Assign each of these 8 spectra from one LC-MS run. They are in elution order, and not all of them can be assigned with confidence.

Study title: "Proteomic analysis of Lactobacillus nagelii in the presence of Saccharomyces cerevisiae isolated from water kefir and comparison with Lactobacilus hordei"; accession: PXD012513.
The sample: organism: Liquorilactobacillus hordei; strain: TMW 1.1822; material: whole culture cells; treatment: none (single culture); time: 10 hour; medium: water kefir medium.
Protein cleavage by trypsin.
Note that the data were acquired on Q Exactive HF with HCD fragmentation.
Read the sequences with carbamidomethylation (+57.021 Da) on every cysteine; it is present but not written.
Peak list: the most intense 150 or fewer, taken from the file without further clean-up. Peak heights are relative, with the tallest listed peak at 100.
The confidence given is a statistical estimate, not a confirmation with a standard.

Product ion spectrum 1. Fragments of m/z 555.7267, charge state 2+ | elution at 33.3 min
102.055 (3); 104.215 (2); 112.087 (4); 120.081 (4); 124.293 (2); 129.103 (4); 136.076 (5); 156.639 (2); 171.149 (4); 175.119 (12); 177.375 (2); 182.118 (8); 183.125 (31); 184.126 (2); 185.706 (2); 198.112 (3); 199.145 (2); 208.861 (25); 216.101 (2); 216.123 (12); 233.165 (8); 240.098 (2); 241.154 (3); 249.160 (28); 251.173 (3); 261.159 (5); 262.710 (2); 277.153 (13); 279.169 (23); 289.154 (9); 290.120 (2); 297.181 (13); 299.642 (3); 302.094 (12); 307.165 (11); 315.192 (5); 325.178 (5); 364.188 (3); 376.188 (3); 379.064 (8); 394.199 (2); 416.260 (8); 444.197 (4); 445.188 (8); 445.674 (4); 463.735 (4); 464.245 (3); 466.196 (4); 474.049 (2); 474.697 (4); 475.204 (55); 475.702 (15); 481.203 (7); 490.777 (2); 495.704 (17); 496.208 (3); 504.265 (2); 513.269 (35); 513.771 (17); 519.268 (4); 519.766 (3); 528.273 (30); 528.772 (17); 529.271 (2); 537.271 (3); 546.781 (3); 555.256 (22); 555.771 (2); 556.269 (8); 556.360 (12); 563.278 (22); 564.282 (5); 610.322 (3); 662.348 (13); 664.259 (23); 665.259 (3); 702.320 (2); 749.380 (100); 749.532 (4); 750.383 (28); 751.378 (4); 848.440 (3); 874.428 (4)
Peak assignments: nothing assigned
Leading candidate: none found
Neutral mass: 1109.439 Da

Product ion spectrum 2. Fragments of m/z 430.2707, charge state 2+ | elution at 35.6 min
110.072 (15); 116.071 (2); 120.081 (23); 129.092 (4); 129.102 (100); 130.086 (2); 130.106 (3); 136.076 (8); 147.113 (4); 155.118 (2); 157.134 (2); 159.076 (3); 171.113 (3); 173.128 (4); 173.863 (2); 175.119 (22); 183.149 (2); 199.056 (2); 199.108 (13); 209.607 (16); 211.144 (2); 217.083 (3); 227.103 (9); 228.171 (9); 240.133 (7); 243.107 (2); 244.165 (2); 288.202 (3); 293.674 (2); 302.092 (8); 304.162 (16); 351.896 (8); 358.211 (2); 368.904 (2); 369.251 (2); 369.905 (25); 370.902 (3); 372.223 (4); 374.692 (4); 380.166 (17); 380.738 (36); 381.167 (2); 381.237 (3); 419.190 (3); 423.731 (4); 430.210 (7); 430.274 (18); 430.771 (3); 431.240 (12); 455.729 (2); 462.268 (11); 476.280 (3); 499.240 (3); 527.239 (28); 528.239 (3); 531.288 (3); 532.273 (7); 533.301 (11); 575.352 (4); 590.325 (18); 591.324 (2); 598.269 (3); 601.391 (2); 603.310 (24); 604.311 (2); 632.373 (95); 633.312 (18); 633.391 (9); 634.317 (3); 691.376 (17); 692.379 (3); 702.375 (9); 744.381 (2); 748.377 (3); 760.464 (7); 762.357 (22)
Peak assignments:
175.12 y1+
288.20 y2+
462.27 y4+
575.35 y5+
632.37 y6+
760.46 y7+
380.74 y7++
228.17 b2+
358.21 y3-NH3+
372.22 y7-NH3++
211.14 b2-NH3+
430.27 precursor++
381.24 y7++ iso1
Leading candidate: VKGLSSLR
Posterior probability: 95%
Neutral mass: 858.527 Da
Likely interfering peptide: GTVALDER/2 at m/z 430.73, with b2+ 159.08, y2+ 304.16, y3+ 419.19, y4+ 532.27, y5+ 603.31, y6+ 702.38

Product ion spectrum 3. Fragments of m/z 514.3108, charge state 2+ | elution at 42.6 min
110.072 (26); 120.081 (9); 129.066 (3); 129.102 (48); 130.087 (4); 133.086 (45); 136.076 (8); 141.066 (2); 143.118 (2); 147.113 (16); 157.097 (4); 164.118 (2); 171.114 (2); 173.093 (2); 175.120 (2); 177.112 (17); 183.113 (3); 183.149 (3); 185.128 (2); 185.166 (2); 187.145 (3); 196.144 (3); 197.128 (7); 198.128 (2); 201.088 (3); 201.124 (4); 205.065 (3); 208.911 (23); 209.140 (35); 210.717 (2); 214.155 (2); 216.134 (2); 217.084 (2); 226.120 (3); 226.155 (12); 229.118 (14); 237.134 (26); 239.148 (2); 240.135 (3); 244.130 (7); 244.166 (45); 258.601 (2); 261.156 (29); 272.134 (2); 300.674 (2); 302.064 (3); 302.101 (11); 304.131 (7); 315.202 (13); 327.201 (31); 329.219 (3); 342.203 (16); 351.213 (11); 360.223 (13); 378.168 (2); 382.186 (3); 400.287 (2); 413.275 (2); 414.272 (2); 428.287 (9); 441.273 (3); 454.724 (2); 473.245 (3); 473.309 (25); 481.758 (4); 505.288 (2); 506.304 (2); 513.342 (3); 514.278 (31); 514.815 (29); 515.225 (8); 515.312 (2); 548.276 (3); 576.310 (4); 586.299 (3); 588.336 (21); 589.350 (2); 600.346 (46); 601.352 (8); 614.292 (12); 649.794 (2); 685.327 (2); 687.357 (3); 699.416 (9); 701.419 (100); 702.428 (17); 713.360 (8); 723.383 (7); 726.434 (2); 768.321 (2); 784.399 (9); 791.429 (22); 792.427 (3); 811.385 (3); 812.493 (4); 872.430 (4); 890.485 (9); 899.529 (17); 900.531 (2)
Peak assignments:
147.11 y1+
699.42 y5+
812.49 y6+
899.53 y7+
216.13 b2+
329.22 b3+
129.10 y1-H2O+
130.09 y1-NH3+
198.13 b2-H2O+
588.34 b5-NH3+
136.08 imm(Y)
900.53 y7+ iso1
Leading candidate: KSILYYLK
Posterior probability: 35%
Neutral mass: 1026.607 Da
Likely interfering peptide: HVYDVVAPK/2 at m/z 514.28, with b2+ 237.13, y2+ 244.17, y3+ 315.20, y4+ 414.27, y5+ 513.34, b4+ 515.23, b5+ 614.29, b6+ 713.36, b7+ 784.40, y7+ 791.43

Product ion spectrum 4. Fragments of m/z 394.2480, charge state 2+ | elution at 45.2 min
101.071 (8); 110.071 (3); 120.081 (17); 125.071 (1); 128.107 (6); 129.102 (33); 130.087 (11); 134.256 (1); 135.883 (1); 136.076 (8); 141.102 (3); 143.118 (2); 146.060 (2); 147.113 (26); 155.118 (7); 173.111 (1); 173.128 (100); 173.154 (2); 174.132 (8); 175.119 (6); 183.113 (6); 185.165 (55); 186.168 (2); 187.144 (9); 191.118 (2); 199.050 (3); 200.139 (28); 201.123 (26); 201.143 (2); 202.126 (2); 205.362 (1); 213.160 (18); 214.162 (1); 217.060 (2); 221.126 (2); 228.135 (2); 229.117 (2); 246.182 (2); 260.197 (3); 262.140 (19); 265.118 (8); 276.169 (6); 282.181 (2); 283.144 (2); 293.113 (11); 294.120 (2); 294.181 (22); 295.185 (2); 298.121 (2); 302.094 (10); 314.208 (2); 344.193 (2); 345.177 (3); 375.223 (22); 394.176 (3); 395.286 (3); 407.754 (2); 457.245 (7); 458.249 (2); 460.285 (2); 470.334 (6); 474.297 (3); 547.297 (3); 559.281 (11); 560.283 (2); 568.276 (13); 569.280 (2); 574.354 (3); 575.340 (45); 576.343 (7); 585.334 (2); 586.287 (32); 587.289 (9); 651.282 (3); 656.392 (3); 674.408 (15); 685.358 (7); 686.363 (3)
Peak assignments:
147.11 y1+
262.14 y2+
375.22 y3+
474.30 y4+
575.34 y5+
674.41 y6+
213.16 b2+
314.21 b3+
129.10 y1-H2O+
130.09 y1-NH3+
656.39 y6-H2O+
185.17 a2+
186.17 a2+ iso1
214.16 b2+ iso1
576.34 y5+ iso1
Leading candidate: IVTVIDK
Posterior probability: 90%
Neutral mass: 786.481 Da

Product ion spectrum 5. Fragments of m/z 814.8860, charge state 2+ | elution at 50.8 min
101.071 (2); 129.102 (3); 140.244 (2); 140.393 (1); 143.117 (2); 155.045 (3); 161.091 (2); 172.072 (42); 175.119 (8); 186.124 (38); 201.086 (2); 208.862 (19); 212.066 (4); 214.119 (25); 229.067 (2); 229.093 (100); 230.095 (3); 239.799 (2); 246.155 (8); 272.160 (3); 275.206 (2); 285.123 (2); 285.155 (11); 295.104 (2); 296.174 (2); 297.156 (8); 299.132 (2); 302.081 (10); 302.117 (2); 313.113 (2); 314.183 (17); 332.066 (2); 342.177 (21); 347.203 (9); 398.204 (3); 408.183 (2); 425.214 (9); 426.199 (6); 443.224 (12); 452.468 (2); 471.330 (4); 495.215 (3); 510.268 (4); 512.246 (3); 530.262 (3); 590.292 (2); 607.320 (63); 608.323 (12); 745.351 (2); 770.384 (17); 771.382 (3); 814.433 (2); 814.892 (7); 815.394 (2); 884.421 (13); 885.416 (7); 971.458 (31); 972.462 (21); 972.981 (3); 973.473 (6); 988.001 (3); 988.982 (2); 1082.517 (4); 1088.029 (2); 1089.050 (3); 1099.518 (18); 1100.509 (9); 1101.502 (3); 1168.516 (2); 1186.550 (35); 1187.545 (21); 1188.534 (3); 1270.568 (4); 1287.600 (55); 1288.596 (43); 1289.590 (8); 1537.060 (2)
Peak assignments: nothing assigned
Leading candidate: no reliable match
Neutral mass: 1627.757 Da

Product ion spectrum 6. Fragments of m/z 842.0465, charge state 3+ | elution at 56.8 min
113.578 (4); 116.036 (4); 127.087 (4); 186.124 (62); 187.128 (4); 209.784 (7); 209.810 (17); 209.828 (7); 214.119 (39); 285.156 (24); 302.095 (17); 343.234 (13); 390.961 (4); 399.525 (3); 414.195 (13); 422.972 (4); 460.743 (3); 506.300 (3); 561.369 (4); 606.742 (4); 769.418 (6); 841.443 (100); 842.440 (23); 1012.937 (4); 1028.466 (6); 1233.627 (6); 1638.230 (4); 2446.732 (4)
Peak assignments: nothing assigned
Leading candidate: unknown
Neutral mass: 2523.118 Da

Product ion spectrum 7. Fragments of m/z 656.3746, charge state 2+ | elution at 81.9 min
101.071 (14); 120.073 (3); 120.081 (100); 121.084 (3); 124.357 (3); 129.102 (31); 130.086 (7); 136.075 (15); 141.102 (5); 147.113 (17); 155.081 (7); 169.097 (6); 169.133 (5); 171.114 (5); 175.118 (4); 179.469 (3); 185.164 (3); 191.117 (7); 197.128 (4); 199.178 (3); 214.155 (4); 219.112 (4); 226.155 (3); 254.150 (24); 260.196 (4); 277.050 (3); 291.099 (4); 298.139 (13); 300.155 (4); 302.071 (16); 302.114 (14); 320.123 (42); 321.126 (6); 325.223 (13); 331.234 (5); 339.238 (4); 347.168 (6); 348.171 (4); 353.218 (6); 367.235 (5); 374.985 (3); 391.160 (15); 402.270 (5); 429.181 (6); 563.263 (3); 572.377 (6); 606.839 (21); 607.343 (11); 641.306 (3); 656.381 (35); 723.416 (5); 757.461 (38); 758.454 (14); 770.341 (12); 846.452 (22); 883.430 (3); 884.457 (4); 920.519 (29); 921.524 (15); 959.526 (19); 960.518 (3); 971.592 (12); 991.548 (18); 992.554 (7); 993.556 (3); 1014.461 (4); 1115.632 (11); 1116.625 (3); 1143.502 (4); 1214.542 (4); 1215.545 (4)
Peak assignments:
147.11 y1+
846.45 y8+
959.53 y9+
1115.63 y11+
606.84 y12++
197.13 b2+
254.15 b3+
353.22 b4+
129.10 y1-H2O+
130.09 y1-NH3+
169.13 a2+
226.16 a3+
325.22 a4+
367.24 int PGVL
101.07 imm(Q)
607.34 y12++ iso1
Leading candidate: VPGVLGMGNQLVK
Posterior probability: 85%
Neutral mass: 1310.735 Da

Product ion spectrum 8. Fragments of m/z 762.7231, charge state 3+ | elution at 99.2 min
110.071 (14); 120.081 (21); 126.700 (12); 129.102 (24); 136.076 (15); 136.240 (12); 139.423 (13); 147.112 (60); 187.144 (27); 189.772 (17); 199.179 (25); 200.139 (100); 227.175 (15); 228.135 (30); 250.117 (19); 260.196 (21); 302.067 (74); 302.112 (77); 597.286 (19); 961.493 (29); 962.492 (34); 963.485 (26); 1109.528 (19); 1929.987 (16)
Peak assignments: nothing assigned
Leading candidate: no reliable match
Neutral mass: 2285.147 Da